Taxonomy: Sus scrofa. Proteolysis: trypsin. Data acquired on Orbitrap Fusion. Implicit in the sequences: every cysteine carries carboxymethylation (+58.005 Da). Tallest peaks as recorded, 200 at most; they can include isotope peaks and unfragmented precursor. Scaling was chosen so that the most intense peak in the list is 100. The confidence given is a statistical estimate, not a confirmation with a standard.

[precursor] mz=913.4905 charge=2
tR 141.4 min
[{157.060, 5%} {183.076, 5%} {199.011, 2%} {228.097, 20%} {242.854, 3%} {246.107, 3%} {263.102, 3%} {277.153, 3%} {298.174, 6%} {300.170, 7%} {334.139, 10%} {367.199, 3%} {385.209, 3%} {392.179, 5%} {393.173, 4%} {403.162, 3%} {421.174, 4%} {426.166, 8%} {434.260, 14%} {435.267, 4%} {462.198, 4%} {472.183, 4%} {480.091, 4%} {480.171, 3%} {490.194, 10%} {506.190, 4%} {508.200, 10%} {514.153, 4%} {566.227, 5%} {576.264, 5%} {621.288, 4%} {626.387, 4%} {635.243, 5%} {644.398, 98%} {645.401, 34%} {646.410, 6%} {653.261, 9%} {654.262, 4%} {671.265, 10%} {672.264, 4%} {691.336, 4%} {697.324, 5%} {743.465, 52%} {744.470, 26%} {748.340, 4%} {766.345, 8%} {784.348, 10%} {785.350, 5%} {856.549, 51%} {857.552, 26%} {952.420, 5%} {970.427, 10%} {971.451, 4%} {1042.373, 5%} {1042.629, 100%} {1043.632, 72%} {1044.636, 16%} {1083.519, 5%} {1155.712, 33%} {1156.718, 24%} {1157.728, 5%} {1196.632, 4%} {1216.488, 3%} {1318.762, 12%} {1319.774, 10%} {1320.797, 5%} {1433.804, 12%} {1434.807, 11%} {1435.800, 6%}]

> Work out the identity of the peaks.
- y4, 434.260
- y6 +PI, 644.398
- y7 +V, 743.465
- y8 +I, 856.549
- y9 +W, 1042.629
- y10 +L, 1155.712
- y11 +Y, 1318.762
- y12 +D, 1433.804
- b3 +SSA, 246.107
- b4 +F, 393.173
- b5 +D, 508.200
- b6 +Y, 671.265
- b7 +L, 784.348
- b8 +W, 970.427
- b9 +I, 1083.519
- y6-H2O, 626.387
- b2-H2O, 157.060
- b3-H2O, 228.097
- b5-H2O, 490.194
- b6-H2O, 653.261
- b7-H2O, 766.345
- b8-H2O, 952.420
- int FD, 263.102
- int YL, 277.153
- int PIS, 298.174
- int LW, 300.170
- int AFD, 334.139
- int PISS, 385.209
- int DYL, 392.179
- int SAFD, 421.174
- int FDY, 426.166
- y4 M+1, 435.267
- y6 M+1, 645.401
- y6 M+2, 646.410
- b6-H2O M+1, 654.262
- b6 M+1, 672.264
- y7 M+1, 744.470
- b7 M+1, 785.350
- y8 M+1, 857.552
- y9 M+1, 1043.632
- y9 M+2, 1044.636
- y10 M+1, 1156.718
- y10 M+2, 1157.728
- y11 M+1, 1319.774
- y12 M+1, 1434.807
- y12 M+2, 1435.800

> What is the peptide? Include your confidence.
1. SSAFDYLWIVPISSIK, 0.99

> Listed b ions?
b3, b4, b5, b6, b7, b8 and b9.